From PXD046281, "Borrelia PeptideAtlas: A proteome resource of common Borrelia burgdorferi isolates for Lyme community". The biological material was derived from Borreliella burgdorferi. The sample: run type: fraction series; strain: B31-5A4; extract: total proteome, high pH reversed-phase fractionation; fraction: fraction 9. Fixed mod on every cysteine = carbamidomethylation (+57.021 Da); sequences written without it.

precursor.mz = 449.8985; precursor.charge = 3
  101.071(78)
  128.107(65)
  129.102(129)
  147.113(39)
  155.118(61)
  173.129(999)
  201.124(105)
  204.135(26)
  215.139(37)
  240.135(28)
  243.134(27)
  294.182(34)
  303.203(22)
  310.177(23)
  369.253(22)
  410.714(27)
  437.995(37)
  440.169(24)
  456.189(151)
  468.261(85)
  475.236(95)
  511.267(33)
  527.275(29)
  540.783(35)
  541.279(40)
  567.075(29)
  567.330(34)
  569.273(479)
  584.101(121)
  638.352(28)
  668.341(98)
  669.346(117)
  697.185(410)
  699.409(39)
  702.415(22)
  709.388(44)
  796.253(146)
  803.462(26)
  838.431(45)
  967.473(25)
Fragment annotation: no assignments
Ranked matches: no confident match